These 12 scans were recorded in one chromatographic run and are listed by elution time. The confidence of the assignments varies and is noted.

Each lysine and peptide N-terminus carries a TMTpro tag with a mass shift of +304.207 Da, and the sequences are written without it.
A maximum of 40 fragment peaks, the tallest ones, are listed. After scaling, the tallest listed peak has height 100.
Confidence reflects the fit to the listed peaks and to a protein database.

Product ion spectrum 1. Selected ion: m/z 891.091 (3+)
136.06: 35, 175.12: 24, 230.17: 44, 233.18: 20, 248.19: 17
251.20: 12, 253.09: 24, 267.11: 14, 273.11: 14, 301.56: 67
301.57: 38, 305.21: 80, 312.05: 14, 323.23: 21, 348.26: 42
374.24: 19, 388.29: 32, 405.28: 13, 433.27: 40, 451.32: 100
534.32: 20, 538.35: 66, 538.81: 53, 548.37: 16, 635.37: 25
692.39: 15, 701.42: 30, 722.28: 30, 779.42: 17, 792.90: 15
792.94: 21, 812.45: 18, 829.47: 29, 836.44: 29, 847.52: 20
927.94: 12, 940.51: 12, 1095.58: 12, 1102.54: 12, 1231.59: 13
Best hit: QTTGSGS(ph)SQELDHEQYSK picked at isotope +1 [55%]; or QTTGSGSS(ph)QELDHEQYSK picked at isotope +1 [40%]
Localization is not certain.
Interpreted peaks (best match): tag ion (305.21), a1 (405.28), b1 (433.27), y1 (451.32), b2 (534.32), y2 (538.35), b3 (635.37), b4 (692.39), y3 (701.42), b5 (779.42), y4-NH3 (812.45), y4 (829.47), b6 (836.44), y5-H2O (940.51), y6 (1095.58)

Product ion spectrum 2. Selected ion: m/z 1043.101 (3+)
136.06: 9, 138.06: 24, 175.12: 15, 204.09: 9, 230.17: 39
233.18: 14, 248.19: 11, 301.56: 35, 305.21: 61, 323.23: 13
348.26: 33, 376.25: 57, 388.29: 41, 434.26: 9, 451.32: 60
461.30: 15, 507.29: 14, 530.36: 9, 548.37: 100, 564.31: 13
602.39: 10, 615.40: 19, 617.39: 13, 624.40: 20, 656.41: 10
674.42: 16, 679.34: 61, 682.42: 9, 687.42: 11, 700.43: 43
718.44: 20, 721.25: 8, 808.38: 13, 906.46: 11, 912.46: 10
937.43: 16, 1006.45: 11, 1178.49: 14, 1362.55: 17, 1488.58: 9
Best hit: AMGDEES(ph)GDS(ph)DGS(ph)PKTS(ph)PK [95%]
Interpreted peaks: tag ion (305.21), a1 (348.26), b1 (376.25), y1 (451.32), b2 (507.29), y2-H2O (530.36), y2 (548.37), b3 (564.31), y3-H3PO4 (617.39), y6-H3PO4 2+ (624.40), b4 (679.34), y4-H3PO4 (718.44), b5 (808.38), b6 (937.43), b7-H3PO4 (1006.45), b9-H3PO4 (1178.49)

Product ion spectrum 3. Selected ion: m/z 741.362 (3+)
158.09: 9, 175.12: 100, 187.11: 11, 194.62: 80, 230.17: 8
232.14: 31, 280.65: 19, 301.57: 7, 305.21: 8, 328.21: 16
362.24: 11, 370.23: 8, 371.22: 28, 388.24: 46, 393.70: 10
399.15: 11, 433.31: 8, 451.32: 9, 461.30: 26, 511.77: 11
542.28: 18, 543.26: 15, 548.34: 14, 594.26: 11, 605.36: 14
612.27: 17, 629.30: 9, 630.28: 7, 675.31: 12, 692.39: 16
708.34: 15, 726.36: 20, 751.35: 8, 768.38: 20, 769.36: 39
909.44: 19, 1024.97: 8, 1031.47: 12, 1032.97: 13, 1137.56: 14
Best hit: FS(ph)VEVHDPRRASVT(ph)R picked at isotope +2 [20%]; or FS(ph)VEVHDPRRAS(ph)VTR picked at isotope +2 [15%]; or AQTSYGFAT(ph)LAESPHTR picked at isotope +1 [5%]; or something unlisted [60%]
Interpreted peaks (best match): y1-NH3 (158.09), y1 (175.12), tag ion (305.21), y8 2+ (511.77), y10-NH3 2+ (629.30), b9 2+ (726.36), y9 (1137.56)

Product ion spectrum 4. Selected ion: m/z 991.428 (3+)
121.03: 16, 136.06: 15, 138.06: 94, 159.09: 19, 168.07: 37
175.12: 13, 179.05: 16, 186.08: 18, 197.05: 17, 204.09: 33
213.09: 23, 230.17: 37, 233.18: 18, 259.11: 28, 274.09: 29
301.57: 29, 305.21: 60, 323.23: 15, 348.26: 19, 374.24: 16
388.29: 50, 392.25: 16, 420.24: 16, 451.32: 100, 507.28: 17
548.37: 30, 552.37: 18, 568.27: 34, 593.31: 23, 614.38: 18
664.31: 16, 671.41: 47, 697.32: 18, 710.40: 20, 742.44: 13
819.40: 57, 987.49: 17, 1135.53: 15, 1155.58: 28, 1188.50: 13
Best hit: ERDWENGSNASS(ph)PAS(ph)VPEYTGPR picked at isotope +2 [35%]; or ERDWENGS(ph)NASSPAS(ph)VPEYTGPR picked at isotope +2 [10%]; or ERDWENGSNAS(ph)SPAS(ph)VPEYTGPR picked at isotope +2 [10%]; or DEDGES(ph)GPDEGPDLEESSAGYK picked at isotope +1 [5%]; or something unlisted [40%]
Interpreted peaks (best match): imm W (159.09), y1 (175.12), tag ion (305.21), y5 (593.31), y7 (819.40), y9-H3PO4 (987.49), y11-H3PO4 (1155.58)

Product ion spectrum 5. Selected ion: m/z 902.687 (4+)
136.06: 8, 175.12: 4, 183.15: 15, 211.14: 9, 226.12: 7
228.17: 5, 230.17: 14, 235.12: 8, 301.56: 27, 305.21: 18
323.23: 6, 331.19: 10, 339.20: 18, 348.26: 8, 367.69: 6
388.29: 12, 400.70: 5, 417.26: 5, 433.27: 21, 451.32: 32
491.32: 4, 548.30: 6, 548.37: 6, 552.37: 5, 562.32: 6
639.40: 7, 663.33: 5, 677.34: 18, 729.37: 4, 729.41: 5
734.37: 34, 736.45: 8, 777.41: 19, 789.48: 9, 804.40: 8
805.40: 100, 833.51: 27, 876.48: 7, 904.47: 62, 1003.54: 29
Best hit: EQDVVQGWRETS(ph)PT(ph)RGEPVPAWEGK picked at isotope +1 [30%]; or EQDVVQGWRET(ph)S(ph)PTRGEPVPAWEGK picked at isotope +1 [25%]; or something unlisted [45%]
Localization is not certain.
Interpreted peaks (best match): tag ion (305.21), y1 (451.32), y2-NH3 (491.32), b2 (562.32), b3 (677.34), b6 (1003.54)

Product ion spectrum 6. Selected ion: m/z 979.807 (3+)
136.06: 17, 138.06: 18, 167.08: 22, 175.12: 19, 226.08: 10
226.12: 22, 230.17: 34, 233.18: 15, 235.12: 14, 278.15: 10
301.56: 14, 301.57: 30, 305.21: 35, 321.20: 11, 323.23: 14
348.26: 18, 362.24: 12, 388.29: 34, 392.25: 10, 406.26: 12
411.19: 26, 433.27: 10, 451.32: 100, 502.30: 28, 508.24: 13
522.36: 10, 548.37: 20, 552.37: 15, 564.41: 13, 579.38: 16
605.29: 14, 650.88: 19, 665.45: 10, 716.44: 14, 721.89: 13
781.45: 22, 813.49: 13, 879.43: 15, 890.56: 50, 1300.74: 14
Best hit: GAS(ph)PVT(ph)PSTT(ph)PPPPTDPQLTK [60%]; or GAS(ph)PVT(ph)PS(ph)TTPPPPTDPQLTK [15%]; or GAS(ph)PVT(ph)PST(ph)TPPPPTDPQLTK [10%]; or something unlisted [15%]
Localization is not certain.
Interpreted peaks (best match): tag ion (305.21), b1 (362.24), int(PPTD) (411.19), b2 (433.27), y1 (451.32), b3-H3PO4 (502.30), int(PPPTD) (508.24), y2 (552.37), int(PPPPTD) (605.29), y9 2+ (650.88), y3 (665.45), b6-H3PO4 (879.43), y5 (890.56), y9 (1300.74)

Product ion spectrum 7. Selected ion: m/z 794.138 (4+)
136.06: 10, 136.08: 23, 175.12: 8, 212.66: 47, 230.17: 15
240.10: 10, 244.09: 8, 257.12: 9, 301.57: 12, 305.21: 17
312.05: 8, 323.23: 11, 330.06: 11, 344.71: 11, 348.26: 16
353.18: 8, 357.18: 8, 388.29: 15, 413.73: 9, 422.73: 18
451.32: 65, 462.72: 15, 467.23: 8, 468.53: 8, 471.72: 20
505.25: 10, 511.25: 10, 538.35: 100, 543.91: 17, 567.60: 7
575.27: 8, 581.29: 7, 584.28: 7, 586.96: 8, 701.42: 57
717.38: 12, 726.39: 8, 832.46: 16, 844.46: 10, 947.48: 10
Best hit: ARSS(ph)SS(ph)PQHLNVQQLQDMYSK picked at isotope +1 [40%]; or ARS(ph)SSS(ph)PQHLNVQQLQDMYSK picked at isotope +1 [30%]; or ARSS(ph)S(ph)SPQHLNVQQLQDMYSK picked at isotope +1 [5%]; or ARSSS(ph)S(ph)PQHLNVQQLQDMYSK picked at isotope +1 [5%]; or something unlisted [20%]
Localization is not certain.
Interpreted peaks (best match): imm Y (136.08), int(QD) (244.09), int(QQ) (257.12), tag ion (305.21), b4-H3PO4 2+ (344.71), a1 (348.26), int(LQD) (357.18), y1 (451.32), b6-H3PO4 2+ (471.72), y2 (538.35), b11 3+ (543.91), b8-H3PO4 2+ (584.28), y3 (701.42), y4 (832.46), y5 (947.48)

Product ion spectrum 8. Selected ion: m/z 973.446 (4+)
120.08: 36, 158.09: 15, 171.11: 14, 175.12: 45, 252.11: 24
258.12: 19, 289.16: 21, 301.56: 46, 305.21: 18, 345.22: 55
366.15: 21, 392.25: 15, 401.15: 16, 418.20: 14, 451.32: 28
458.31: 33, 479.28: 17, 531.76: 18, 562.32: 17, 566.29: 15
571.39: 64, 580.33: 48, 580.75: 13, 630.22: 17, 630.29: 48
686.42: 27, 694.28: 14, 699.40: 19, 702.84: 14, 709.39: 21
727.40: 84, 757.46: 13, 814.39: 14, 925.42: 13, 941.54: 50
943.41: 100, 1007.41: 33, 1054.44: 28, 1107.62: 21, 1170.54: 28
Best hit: SSTFSS(ph)FDNDIENHLIGGHNVVQPTDM(ox)EENR picked at isotope +1 [50%]; or SSTFS(ph)SFDNDIENHLIGGHNVVQPTDM(ox)EENR picked at isotope +1 [30%]; or something unlisted [20%]
Localization is not certain.
Interpreted peaks (best match): imm F (120.08), y1-NH3 (158.09), y1 (175.12), int(GGH) (252.11), y2 (289.16), tag ion (305.21), int(GGHN) (366.15), b1 (392.25), y3 (418.20), b2 (479.28), b3-H2O (562.32), b3 (580.33), y5-CH4SO (630.29), y5 (694.28), a4 (699.40), b4-H2O (709.39), b4 (727.40), y8-CH4SO (943.41), y8 (1007.41), y10-CH4SO (1170.54)

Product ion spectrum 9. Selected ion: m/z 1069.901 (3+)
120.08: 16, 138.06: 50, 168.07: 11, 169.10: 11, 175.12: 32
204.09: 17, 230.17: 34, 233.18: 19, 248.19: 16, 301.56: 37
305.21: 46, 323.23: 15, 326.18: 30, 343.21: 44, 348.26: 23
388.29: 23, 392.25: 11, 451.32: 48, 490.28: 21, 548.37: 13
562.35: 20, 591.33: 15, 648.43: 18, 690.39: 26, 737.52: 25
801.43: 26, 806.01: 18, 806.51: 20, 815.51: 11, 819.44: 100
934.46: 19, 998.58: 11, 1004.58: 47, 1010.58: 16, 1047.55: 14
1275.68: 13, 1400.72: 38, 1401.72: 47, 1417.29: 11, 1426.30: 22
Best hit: KKGS(ph)ISDGS(ph)NILDEVTFPAR picked at isotope +1 [95%]
Interpreted peaks: imm F (120.08), int(PA) (169.10), y1 (175.12), tag ion (305.21), y3-NH3 (326.18), y3 (343.21), y4 (490.28), y5 (591.33), b4-H3PO4 2+ (648.43), y6 (690.39), b1 (737.52), y7-H2O (801.43), b7-H3PO4 2+ (806.01), b7-H3PO4 2+ isotope (806.51), y7 (819.44), y8 (934.46), y9 (1047.55), y13-H3PO4 (1400.72), y13-H3PO4 isotope (1401.72)

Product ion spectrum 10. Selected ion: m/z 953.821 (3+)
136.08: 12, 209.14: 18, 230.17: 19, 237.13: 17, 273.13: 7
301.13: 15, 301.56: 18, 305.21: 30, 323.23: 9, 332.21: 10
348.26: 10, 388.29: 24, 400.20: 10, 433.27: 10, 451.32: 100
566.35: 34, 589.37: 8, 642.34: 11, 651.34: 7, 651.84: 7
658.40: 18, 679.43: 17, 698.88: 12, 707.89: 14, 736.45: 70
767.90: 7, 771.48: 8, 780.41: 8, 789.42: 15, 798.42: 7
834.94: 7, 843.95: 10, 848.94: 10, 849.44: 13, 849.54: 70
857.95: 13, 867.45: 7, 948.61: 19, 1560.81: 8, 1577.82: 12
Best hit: QRS(ph)LSTSGES(ph)LYHVLGLDK picked at isotope +1 [20%]; or QRS(ph)LS(ph)TSGESLYHVLGLDK picked at isotope +1 [15%]; or QRS(ph)LSTSGESLY(ph)HVLGLDK picked at isotope +1 [15%]; or QRS(ph)LSTS(ph)GESLYHVLGLDK picked at isotope +1 [15%]; or something unlisted [35%]
Localization is not certain.
Interpreted peaks (best match): imm Y (136.08), int(HV-CO) (209.14), int(HV) (237.13), int(YH-CO) (273.13), int(YH) (301.13), tag ion (305.21), int(YHV) (400.20), b1 (433.27), y1 (451.32), y2 (566.35), b2 (589.37), b3-H3PO4 (658.40), y3 (679.43), y4 (736.45), b4-H3PO4 (771.48), y12-H2O 2+ (848.94), y12-H2O 2+ isotope (849.44), y5 (849.54), y12 2+ (857.95), y6 (948.61)

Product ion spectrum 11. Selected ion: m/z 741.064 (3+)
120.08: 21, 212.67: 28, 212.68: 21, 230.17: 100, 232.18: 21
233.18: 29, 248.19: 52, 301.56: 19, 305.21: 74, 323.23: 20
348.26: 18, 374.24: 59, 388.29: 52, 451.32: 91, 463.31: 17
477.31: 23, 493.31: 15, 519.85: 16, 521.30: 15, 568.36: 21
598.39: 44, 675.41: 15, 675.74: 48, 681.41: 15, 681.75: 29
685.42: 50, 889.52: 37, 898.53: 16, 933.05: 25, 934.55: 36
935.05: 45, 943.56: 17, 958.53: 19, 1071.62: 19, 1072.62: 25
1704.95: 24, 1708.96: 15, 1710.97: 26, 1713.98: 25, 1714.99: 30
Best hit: S(ph)FKLS(ph)GFSFK picked at isotope +1 [99%]
Interpreted peaks: imm F (120.08), tag ion (305.21), y1 (451.32), b3-H3PO4 2+ (477.31), b2-H3PO4 (521.30), y2 (598.39), y3 (685.42), y5 (889.52), y6-H3PO4 (958.53), y7-H3PO4 (1071.62), y7-H3PO4 isotope (1072.62)

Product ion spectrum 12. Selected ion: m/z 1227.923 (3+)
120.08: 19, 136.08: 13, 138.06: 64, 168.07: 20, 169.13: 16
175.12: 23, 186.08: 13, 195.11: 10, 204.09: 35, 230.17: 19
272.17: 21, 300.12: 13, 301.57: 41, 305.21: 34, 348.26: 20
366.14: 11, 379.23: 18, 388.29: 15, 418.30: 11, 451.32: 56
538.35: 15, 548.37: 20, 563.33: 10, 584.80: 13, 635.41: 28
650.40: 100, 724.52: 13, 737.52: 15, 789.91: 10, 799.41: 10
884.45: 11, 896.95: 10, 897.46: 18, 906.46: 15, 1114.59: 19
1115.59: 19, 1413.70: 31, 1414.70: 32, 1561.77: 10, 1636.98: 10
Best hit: KTS(ph)FDQDS(ph)DVDIFPSDFTSEPPALPR picked at isotope +2 [35%]; or KT(ph)SFDQDS(ph)DVDIFPSDFTSEPPALPR picked at isotope +2 [15%]; or KT(ph)S(ph)FDQDSDVDIFPSDFTSEPPALPR picked at isotope +2 [10%]; or something unlisted [40%]
Localization is not certain.
Interpreted peaks (best match): imm F (120.08), y1 (175.12), y2 (272.17), int(PSD) (300.12), tag ion (305.21), int(PPAL) (379.23), y6 (650.40), b1 (737.52), y10 (1114.59), y10 isotope (1115.59), y13 (1413.70), y13 isotope (1414.70)

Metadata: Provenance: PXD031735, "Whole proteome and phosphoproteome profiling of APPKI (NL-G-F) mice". Taxon: Mus musculus. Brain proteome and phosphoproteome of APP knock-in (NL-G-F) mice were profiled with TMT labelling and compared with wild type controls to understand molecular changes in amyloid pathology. Peptides were produced with trypsin as the protease. Spectra were acquired by HCD fragmentation; the instrument was Q Exactive HF.